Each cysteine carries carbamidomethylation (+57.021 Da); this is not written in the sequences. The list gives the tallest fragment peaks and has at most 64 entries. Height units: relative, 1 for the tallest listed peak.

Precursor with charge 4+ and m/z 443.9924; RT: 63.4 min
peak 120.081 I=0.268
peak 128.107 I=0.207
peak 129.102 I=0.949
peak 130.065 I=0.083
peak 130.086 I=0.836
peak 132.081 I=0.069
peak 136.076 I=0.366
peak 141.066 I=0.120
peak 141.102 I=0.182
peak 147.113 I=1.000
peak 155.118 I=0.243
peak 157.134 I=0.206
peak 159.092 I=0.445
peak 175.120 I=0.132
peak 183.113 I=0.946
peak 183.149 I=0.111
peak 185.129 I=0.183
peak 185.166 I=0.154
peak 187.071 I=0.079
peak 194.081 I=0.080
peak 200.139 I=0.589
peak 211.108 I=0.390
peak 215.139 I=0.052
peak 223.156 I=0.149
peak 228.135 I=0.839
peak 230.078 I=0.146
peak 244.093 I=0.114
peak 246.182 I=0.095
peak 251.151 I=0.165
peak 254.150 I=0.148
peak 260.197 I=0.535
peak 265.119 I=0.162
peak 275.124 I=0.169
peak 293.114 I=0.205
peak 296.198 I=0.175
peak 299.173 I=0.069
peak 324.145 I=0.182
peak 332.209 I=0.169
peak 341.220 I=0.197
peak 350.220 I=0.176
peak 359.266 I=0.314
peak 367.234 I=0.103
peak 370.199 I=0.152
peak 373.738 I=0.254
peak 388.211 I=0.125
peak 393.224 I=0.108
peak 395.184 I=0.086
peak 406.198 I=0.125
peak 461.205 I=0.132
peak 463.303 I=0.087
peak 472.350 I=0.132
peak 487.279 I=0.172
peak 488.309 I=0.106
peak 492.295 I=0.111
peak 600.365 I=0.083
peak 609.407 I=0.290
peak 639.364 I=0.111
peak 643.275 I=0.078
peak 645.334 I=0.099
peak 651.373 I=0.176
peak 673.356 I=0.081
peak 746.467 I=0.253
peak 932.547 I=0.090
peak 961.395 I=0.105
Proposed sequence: LNLADNEAWHHIVIK
Certainty: 99%
Competing matches: none close
Modified residues: none
Chemical formula: C81H125N23O22
Calculated mass: 1771.9370 Da
Precursor mass error: +2.0 ppm
Protein: ABC transporter, permease protein, putative (TDE_1851, Q73LL1)
Location: 309-323
Protein's organism: Treponema denticola
Precursor neutral mass: 1771.940 Da
Ions assigned:
147.11 y1
260.20 y2
359.27 y3
472.35 y4
609.41 y5
746.47 y6
373.74 y6²⁺
932.55 y7
228.14 b2
341.22 b3
129.10 y1-H2O
130.09 y1-NH3
211.11 b2-NH3
200.14 a2
157.13 internal LA-CO
185.13 internal LA
187.07 internal AD
223.16 internal HI-CO
230.08 internal DN
244.09 internal NE
251.15 internal HI
275.12 internal HH
299.17 internal NLA
324.15 internal WH
350.22 internal HIV
388.21 internal HHI
395.18 internal AWH
461.21 internal WHH
463.30 internal HIVI
487.28 internal HHIV
159.09 imm. W

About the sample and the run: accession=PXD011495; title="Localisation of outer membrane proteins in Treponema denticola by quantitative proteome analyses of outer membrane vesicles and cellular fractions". Sample organism: Treponema denticola ATCC 35405. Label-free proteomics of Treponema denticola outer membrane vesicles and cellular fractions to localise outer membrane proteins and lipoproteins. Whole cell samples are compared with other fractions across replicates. Proteins were subjected to digestion with trypsin. Acquired on Q Exactive with HCD.